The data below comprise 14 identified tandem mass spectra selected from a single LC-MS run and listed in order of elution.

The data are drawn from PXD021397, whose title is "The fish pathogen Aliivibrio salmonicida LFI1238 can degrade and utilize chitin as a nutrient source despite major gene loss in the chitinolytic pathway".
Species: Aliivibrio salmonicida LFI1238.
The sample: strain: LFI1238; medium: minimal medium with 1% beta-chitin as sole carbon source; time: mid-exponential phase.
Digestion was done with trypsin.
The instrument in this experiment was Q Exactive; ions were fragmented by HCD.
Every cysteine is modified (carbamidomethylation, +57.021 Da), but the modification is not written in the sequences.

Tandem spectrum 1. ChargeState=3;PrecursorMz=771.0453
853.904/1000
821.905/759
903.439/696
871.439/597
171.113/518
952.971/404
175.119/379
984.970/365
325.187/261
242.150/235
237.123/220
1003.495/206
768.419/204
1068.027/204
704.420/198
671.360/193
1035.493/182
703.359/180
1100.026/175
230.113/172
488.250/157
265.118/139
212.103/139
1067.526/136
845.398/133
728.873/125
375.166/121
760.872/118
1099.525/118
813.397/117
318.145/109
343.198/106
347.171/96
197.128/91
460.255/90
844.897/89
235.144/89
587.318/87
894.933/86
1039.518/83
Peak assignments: {"171.113": "b2", "175.119": "y1", "197.128": "internal PV", "212.103": "internal GAT-H2O", "230.113": "internal GAT", "237.123": "internal TY-CO", "242.150": "b3", "265.118": "internal TY", "325.187": "b4-H2O", "343.198": "b4", "488.250": "b5-H2O", "587.318": "b6-H2O", "671.360": "y5", "703.359": "y11++", "704.420": "y6-CH4SO", "728.873": "y12-CH4SO++", "760.872": "y12++", "768.419": "y6", "821.905": "y14-CH4SO++", "844.897": "y14-H2O++", "845.398": "y14-NH3++", "853.904": "y14++", "871.439": "y15-CH4SO++", "894.933": "y15-NH3++", "903.439": "y15++", "952.971": "y16-CH4SO++", "984.970": "y16++", "1003.495": "y17-CH4SO++", "1035.493": "y17++", "1067.526": "y19-CH4SO++", "1068.027": "y19-CH4SO++ isotope", "1099.525": "y19++", "1100.026": "y19++ isotope"}
Top candidate: LGATYVGEDNERHTPVM[Oxidation]IHR
Assignment confidence: 0.99
Chemical formula: C98H155N31O32S | Error: -1.5 ppm

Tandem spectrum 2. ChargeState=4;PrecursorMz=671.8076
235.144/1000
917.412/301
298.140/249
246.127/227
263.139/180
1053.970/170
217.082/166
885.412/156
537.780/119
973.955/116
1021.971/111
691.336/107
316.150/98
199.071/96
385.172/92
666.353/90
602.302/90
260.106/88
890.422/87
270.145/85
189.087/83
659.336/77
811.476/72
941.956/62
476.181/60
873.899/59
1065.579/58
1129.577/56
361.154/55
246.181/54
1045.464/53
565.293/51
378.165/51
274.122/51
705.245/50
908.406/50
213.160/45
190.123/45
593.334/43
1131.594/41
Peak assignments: {"189.087": "internal DT-CO", "199.071": "internal DT-H2O", "217.082": "internal DT", "235.144": "a2", "246.127": "internal CI-CO", "246.181": "y2", "260.106": "internal VC", "263.139": "b2", "274.122": "internal CI", "298.140": "internal VDT-H2O", "316.150": "internal VDT", "361.154": "internal TVC", "378.165": "b3", "476.181": "internal DTVC", "565.293": "y9++", "593.334": "y5", "659.336": "y11-CH4SO++", "691.336": "y11++", "873.899": "y14++", "885.412": "y15-CH4SO++", "908.406": "y15-H2O++", "917.412": "y15++", "941.956": "y16-CH4SO++", "973.955": "y16++", "1021.971": "y17-CH4SO++", "1045.464": "y17-NH3++", "1053.970": "y17++", "1065.579": "y9-CH4SO", "1129.577": "y9"}
Top candidate: YVDTVCISSYDHDHQRDM[Oxidation]TVVK
Assignment confidence: 0.90
Chemical formula: C113H174N32O40S2 | Error: +0.2 ppm

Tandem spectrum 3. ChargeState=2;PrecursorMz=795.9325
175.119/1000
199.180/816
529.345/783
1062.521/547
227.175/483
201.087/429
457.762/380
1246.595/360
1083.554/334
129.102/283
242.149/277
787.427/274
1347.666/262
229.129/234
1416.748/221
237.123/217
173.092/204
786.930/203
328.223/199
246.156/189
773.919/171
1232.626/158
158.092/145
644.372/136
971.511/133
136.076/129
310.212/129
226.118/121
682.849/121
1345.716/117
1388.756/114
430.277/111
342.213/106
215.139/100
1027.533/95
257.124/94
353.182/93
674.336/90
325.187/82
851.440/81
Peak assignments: {"136.076": "Y immonium", "158.092": "y1-NH3", "175.119": "y1", "199.180": "a2", "215.139": "internal IT", "227.175": "b2", "229.129": "y2-NH3", "246.156": "y2", "310.212": "b3-H2O", "328.223": "b3", "342.213": "y3-NH3", "430.277": "y4", "457.762": "y8++", "529.345": "y5", "644.372": "y6", "674.336": "y12-NH3++", "682.849": "y12++", "786.930": "prec-H2O++", "787.427": "prec-NH3++", "1062.521": "b9", "1083.554": "y10-NH3", "1232.626": "b11", "1345.716": "b12", "1347.666": "y12-NH3", "1388.756": "a13", "1416.748": "b13"}
Top candidate: LITYGENRDVAIAR
Assignment confidence: 0.99
Chemical formula: C69H115N21O22 | Error: -1.3 ppm

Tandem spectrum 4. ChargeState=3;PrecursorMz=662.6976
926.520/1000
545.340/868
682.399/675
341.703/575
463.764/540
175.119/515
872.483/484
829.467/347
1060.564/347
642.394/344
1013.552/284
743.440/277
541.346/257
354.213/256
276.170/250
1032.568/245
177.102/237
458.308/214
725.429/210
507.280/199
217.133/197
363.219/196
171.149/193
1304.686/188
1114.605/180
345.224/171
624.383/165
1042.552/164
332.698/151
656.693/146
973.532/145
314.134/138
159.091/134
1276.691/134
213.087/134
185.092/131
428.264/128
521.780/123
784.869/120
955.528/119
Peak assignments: {"175.119": "y1", "185.092": "internal SP", "332.698": "y6-H2O++", "341.703": "y6++", "345.224": "y3", "363.219": "b7-H2O++", "428.264": "b4", "458.308": "y4", "463.764": "y8++", "507.280": "y9++", "521.780": "b10-H2O++", "541.346": "b5", "545.340": "y5", "624.383": "b6-H2O", "642.394": "b6", "656.693": "prec-H2O+++", "682.399": "y6", "725.429": "b7-H2O", "743.440": "b7", "829.467": "y7", "872.483": "b8", "926.520": "y8", "955.528": "b9-H2O", "973.532": "b9", "1013.552": "y9", "1032.568": "a10", "1042.552": "b10-H2O", "1060.564": "b10", "1114.605": "y10", "1276.691": "a12", "1304.686": "b12"}
Top candidate: RAISLTTETSPFHSIAVR
Assignment confidence: 0.99
Chemical formula: C87H144N26O27 | Error: +0.8 ppm

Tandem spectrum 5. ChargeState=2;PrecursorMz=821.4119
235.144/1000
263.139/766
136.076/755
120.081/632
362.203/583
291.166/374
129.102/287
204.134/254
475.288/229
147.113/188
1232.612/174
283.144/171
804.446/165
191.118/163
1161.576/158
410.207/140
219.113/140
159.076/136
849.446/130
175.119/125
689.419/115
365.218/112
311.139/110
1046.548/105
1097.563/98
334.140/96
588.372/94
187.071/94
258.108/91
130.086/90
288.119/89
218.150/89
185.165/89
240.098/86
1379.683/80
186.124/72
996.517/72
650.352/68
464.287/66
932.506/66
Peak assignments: {"120.081": "F immonium", "129.102": "y1-H2O", "130.086": "y1-NH3", "136.076": "Y immonium", "147.113": "y1", "159.076": "internal AS", "186.124": "y2-H2O", "187.071": "internal AD", "191.118": "internal FA-CO", "204.134": "y2", "219.113": "internal FA", "235.144": "a2", "263.139": "b2", "283.144": "internal YF-CO", "291.166": "y3", "311.139": "internal YF", "334.140": "internal FAD", "362.203": "y4", "410.207": "b3", "475.288": "y5", "588.372": "y6", "689.419": "y7", "804.446": "y8", "932.506": "y9", "1046.548": "y10", "1161.576": "y11", "1232.612": "y12", "1379.683": "y13"}
Top candidate: VYFADNQDTLIASGK
Assignment confidence: 0.99
Chemical formula: C73H112N18O25 | Error: +2.8 ppm

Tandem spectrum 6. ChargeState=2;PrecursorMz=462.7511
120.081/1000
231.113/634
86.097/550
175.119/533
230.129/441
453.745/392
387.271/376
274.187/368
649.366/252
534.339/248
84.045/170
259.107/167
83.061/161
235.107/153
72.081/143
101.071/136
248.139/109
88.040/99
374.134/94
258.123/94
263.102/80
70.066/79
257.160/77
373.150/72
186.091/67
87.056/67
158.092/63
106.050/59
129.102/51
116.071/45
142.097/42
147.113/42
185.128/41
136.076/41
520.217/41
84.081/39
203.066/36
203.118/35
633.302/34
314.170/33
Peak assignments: {"72.081": "V immonium", "84.045": "Q-NH3 immonium", "86.097": "L/I immonium", "88.040": "D immonium", "101.071": "a1", "120.081": "F immonium", "158.092": "y1-NH3", "175.119": "y1", "235.107": "internal FD-CO", "248.139": "a2", "257.160": "y2-NH3", "258.123": "b2-H2O", "259.107": "b2-NH3", "263.102": "internal FD", "274.187": "y2", "373.150": "b3-H2O", "374.134": "b3-NH3", "387.271": "y3", "453.745": "prec-H2O++", "520.217": "b4-H2O", "534.339": "y4", "633.302": "b5-H2O", "649.366": "y5"}
Top candidate: QFDFLVR
Assignment confidence: 0.99
Chemical formula: C44H65N11O11 | Error: +1.2 ppm

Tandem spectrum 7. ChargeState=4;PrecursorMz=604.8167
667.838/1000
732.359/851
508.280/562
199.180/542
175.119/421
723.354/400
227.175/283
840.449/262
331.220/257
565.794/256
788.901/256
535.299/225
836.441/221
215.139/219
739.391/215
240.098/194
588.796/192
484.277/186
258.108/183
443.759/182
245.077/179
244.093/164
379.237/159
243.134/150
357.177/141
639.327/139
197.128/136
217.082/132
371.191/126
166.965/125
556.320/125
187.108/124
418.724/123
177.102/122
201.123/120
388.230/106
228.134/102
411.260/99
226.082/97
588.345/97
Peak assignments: {"175.119": "y1", "199.180": "a2", "215.139": "internal IE-CO", "217.082": "internal DE-CO", "226.082": "internal NE-H2O", "227.175": "b2", "228.134": "internal LN", "240.098": "internal EQ-H2O", "243.134": "internal IE", "244.093": "internal NE", "245.077": "internal DE", "258.108": "internal EQ", "331.220": "y2", "357.177": "internal LNE", "371.191": "internal IEQ", "379.237": "y6++", "443.759": "y7++", "484.277": "b4", "508.280": "y8++", "556.320": "y4-NH3", "565.794": "y9++", "639.327": "y10++", "667.838": "y11++", "723.354": "y12-H2O++", "732.359": "y12++", "788.901": "y13++", "840.449": "b7"}
Top candidate: LIEQLNELEGFDEEALLERR
Assignment confidence: 0.99
Chemical formula: C105H170N28O37 | Error: +3.9 ppm

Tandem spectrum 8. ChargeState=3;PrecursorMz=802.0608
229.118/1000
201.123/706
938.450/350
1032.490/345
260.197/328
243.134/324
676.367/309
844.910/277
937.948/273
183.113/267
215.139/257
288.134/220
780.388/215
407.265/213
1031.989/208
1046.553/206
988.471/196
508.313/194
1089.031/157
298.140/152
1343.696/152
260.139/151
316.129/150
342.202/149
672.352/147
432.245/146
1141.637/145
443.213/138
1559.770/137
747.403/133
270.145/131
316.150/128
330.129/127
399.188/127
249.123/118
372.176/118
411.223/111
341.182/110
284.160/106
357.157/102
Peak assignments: {"201.123": "a2", "215.139": "internal LT", "229.118": "b2", "249.123": "internal TF", "260.139": "internal TW-CO", "260.197": "y2", "288.134": "internal TW", "298.140": "internal DLS-H2O", "316.129": "internal WE", "316.150": "internal DLS", "342.202": "b3", "407.265": "y3", "411.223": "b4-H2O", "508.313": "y4", "672.352": "y11++", "780.388": "y13++", "844.910": "y14++", "937.948": "y15++", "938.450": "y15++ isotope", "988.471": "y16++", "1031.989": "y17++", "1032.490": "y17++ isotope", "1141.637": "y9", "1343.696": "y11", "1559.770": "y13"}
Top candidate: IDLSTWETDSDSNRYLTFIK
Assignment confidence: 0.99
Chemical formula: C107H162N26O37 | Error: +0.5 ppm

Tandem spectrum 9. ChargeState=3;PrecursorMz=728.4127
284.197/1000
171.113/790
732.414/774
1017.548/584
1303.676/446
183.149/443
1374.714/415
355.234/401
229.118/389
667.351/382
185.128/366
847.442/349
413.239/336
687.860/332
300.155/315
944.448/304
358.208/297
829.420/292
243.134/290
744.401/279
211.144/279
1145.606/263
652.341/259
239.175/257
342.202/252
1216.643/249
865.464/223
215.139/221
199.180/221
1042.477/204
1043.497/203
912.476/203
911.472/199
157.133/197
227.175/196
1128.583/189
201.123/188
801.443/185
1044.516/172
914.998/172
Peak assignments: {"157.133": "internal LA-CO", "171.113": "b2", "185.128": "internal LA", "199.180": "internal IL-CO", "201.123": "internal VE-CO", "215.139": "internal EL-CO", "227.175": "internal IL", "229.118": "internal VE", "243.134": "internal EL", "284.197": "b3", "300.155": "internal AVE", "342.202": "internal VEL", "355.234": "b4", "358.208": "y3", "413.239": "internal LAVE", "652.341": "y12++", "687.860": "y13++", "732.414": "y6", "744.401": "y14++", "847.442": "y7", "865.464": "y16++", "914.998": "y17++", "1017.548": "y9", "1128.583": "y10-NH3", "1145.606": "y10", "1216.643": "y11", "1303.676": "y12", "1374.714": "y13"}
Top candidate: GILAVELLASAQGLDFRAPNK
Assignment confidence: 0.99
Chemical formula: C98H163N27O29 | Error: +2.4 ppm

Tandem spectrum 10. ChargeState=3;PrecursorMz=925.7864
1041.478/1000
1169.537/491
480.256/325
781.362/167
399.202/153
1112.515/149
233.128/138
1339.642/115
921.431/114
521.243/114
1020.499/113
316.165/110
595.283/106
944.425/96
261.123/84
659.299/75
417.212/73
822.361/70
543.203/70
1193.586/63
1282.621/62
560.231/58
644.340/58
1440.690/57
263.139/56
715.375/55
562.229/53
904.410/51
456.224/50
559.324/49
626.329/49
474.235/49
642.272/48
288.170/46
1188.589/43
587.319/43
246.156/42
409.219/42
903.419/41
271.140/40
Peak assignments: {"233.128": "internal PY-CO", "246.156": "y2", "261.123": "internal PY", "263.139": "internal VY", "271.140": "internal NGV", "316.165": "internal PAF", "409.219": "y3", "417.212": "internal PAFT", "474.235": "internal PAFTG", "480.256": "y4", "521.243": "y8++", "543.203": "b6-NH3", "560.231": "b6", "562.229": "internal PYWD", "587.319": "internal PAFTGL", "595.283": "y5", "642.272": "b7-NH3", "659.299": "b7", "781.362": "y6", "822.361": "b8", "903.419": "b9-H2O", "904.410": "b9-NH3", "921.431": "b9", "944.425": "y7", "1020.499": "b10", "1041.478": "y8", "1112.515": "y9", "1169.537": "y10", "1188.589": "b12", "1282.621": "y11", "1339.642": "y12", "1440.690": "y13"}
Top candidate: VDSSNGVYVVPAFTGLGAPYWDAYAR
Assignment confidence: 0.99
Chemical formula: C129H183N31O38 | Error: +1.2 ppm

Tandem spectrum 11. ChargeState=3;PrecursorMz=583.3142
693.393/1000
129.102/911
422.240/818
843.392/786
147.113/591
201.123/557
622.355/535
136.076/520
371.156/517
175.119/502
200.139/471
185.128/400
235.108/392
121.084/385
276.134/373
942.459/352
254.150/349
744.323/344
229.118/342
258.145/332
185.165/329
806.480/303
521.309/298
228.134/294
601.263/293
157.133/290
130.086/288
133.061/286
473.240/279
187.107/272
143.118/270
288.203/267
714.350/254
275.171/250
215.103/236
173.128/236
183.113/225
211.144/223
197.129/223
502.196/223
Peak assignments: {"129.102": "y1-H2O", "130.086": "y1-NH3", "147.113": "y1", "197.129": "b2", "258.145": "y2-NH3", "275.171": "y2", "371.156": "internal PSAD", "422.240": "y3", "473.240": "internal MLEV", "502.196": "internal PSADM", "521.309": "y4", "601.263": "b6", "622.355": "y5", "693.393": "y6", "714.350": "b7", "806.480": "y7", "843.392": "b8", "942.459": "b9"}
Top candidate: VPSADMLEVIATVFQK
Assignment confidence: 0.99
Chemical formula: C79H130N18O24S | Error: -1.1 ppm

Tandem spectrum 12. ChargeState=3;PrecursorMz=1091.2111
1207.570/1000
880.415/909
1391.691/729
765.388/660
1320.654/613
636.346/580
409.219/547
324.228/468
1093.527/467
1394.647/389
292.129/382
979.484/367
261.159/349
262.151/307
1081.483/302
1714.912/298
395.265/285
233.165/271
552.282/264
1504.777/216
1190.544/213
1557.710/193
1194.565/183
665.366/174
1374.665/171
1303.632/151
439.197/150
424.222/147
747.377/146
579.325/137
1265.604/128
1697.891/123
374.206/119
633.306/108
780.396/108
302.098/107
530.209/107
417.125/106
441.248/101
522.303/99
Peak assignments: {"233.165": "a2", "261.159": "b2", "262.151": "y2", "292.129": "internal YQ", "302.098": "internal DGE", "324.228": "internal PLL", "374.206": "internal YPL", "395.265": "internal PLLA", "409.219": "y3", "417.125": "internal DGED", "424.222": "b3", "439.197": "internal FYQ", "441.248": "internal LNNV", "522.303": "y4", "552.282": "b4", "579.325": "y5", "636.346": "y6", "665.366": "b5", "747.377": "y7-H2O", "765.388": "y7", "780.396": "b6", "880.415": "y8", "979.484": "y9", "1081.483": "b9", "1093.527": "y10", "1190.544": "y11-NH3", "1194.565": "b10", "1207.570": "y11", "1265.604": "b11", "1303.632": "y12-NH3", "1320.654": "y12", "1374.665": "y13-NH3", "1391.691": "y13", "1394.647": "b12", "1504.777": "y14", "1557.710": "b13", "1697.891": "y16-NH3", "1714.912": "y16"}
Top candidate: LFYQIDGEDIAEYPLLALNNVDEGGIFSR
Assignment confidence: 0.99
Chemical formula: C149H223N35O48 | Error: +0.9 ppm

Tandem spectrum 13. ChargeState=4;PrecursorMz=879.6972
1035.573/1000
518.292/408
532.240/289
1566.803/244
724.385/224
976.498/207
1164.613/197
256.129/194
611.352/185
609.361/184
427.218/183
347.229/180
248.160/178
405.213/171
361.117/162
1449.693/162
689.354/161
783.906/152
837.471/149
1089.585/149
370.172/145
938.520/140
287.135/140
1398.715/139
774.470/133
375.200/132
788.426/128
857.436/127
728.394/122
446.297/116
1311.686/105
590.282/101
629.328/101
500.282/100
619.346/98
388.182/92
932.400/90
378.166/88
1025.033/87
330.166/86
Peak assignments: {"248.160": "y2", "256.129": "internal PAS", "287.135": "internal TGGA", "330.166": "internal TLD", "347.229": "y3", "361.117": "internal MND", "378.166": "internal DYV", "405.213": "internal AIGY", "427.218": "internal PTID", "446.297": "y4", "500.282": "b5-H2O", "518.292": "b5", "532.240": "internal PASFE", "590.282": "internal PTIDY", "609.361": "y5", "619.346": "b6", "689.354": "internal PTIDYV", "724.385": "y6", "783.906": "y14++", "837.471": "y7", "938.520": "y8", "976.498": "b9", "1025.033": "y20-H2O++", "1035.573": "y9", "1089.585": "b10", "1164.613": "y10", "1311.686": "y11", "1398.715": "y12", "1449.693": "b13", "1566.803": "y14"}
Top candidate: LAIGYTLDELMNDITGGATPASFEPTIDYVVTK
Assignment confidence: 0.99
Chemical formula: C158H247N35O53S | Error: +4.8 ppm

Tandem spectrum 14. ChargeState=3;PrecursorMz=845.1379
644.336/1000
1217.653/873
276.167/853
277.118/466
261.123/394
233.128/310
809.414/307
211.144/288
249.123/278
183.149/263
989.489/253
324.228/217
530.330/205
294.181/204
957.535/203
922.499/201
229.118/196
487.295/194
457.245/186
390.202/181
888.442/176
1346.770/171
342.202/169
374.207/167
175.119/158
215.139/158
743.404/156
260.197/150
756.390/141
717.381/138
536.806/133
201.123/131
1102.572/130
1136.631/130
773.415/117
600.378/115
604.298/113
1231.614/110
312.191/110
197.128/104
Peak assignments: {"175.119": "y1", "183.149": "internal PI-CO", "197.128": "internal VP", "201.123": "internal TV", "211.144": "internal PI", "215.139": "internal IT", "229.118": "internal LD", "233.128": "internal PY-CO", "249.123": "a2", "261.123": "internal PY", "276.167": "y2", "277.118": "b2", "324.228": "internal PIL", "342.202": "internal ILD", "374.207": "internal YLP", "390.202": "b3", "487.295": "internal PILY", "600.378": "internal PILYL", "644.336": "y6", "717.381": "b6", "743.404": "y7", "957.535": "y9", "1217.653": "y11"}
Top candidate: FEILDVPILYLPYITVPVGDTR
Assignment confidence: 0.90
Chemical formula: C122H189N25O33 | Error: +1.5 ppm